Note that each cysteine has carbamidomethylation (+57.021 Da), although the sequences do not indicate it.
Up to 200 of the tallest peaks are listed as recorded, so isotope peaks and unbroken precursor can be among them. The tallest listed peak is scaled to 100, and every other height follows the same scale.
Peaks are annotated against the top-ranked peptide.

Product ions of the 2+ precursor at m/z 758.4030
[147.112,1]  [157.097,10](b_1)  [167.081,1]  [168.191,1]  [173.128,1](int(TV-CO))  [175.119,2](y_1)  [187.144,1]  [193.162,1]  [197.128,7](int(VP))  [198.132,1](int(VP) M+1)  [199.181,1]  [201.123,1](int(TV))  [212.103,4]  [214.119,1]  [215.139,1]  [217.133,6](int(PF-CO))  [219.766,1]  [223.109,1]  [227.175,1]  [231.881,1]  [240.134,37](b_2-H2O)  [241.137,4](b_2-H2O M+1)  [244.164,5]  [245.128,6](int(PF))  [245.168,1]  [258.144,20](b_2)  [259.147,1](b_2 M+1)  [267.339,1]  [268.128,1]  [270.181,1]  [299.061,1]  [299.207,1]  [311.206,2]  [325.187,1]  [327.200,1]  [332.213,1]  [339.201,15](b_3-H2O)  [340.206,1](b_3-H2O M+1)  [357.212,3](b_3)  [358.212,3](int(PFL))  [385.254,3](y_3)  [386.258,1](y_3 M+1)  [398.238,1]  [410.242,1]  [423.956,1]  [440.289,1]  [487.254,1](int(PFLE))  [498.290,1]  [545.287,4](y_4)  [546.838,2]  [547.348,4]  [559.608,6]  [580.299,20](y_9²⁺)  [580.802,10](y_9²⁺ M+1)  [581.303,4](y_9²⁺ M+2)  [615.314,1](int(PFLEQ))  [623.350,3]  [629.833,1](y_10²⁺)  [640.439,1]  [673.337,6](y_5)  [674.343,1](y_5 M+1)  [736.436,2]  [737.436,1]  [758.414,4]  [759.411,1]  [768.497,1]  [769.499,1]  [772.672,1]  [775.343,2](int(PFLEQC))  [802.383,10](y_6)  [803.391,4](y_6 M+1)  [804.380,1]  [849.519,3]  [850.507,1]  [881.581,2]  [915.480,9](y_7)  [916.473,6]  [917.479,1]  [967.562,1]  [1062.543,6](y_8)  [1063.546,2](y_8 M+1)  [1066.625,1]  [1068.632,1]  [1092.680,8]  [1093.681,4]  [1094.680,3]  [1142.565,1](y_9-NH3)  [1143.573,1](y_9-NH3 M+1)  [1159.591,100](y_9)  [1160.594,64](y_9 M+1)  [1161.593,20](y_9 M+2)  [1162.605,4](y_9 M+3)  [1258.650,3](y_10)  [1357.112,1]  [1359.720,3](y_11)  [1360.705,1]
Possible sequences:
1. [Carbamyl]-ITVPFLEQCPIR (firm)
Molecular formula: C68H110N18O19S
Calculated monoisotopic mass: 1514.7915 Da
Mass error: -0.1 ppm
Protein match: Prolyl endopeptidase (PREP, P48147)
Organism: Homo sapiens
Order not shown by the fragments: P10-I11

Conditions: Sample species: Homo sapiens. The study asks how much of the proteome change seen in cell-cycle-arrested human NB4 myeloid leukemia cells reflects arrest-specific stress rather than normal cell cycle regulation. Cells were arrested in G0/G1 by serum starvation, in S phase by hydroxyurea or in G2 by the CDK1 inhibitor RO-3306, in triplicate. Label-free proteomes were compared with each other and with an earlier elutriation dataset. Conditions of this sample: strain: NB4; material: cells; medium: RPMI-1640; method: label-free nanoLC-MS/MS, Q Exactive, Top10 HCD. Protease used: trypsin. The peptide ions were fragmented by HCD.